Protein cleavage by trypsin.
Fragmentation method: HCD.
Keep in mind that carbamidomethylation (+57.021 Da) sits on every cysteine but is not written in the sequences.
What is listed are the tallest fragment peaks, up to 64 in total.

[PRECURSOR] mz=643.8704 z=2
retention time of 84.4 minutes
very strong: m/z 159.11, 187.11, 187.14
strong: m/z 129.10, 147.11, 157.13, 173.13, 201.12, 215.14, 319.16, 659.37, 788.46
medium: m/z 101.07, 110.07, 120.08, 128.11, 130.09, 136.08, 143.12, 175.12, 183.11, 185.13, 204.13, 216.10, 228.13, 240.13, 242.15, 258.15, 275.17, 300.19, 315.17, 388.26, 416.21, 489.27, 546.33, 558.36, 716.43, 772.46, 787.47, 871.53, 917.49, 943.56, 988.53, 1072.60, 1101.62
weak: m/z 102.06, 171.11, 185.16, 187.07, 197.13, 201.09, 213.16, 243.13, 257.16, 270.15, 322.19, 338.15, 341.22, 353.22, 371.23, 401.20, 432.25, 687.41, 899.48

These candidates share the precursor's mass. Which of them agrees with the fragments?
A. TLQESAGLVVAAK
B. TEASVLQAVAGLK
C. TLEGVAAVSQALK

Pick C, TLEGVAAVSQALK. The b and y ions that match come to 5 for A, 4 for B and 8 for C.

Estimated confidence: good
Assigned peaks: 101.07 Q immonium, 102.06 E immonium, 129.10 y1-H2O+, 130.09 y1-NH3+, 147.11 y1+, 187.14 a2+, 197.13 b2-H2O+, 215.14 b2+, 228.13 internal-GVA, 240.13 internal-AVS-H2O, 242.15 internal-VAA, 258.15 internal-AVS, 315.17 internal-VSQ, 341.22 internal-VAAV, 401.20 b4+, 546.33 y5+, 716.43 y7+, 787.47 y8+, 943.56 y10+, 1072.60 y11+
Probably co-isolated: SVLAETEGILQK [z=2] - 187.11 b2+, 275.17 y2+, 300.19 b3+, 371.23 b4+, 388.26 y3+, 558.36 y5+, 687.41 y6+, 788.46 y7+, 917.49 y8+, 988.53 y9+, 1101.62 y10+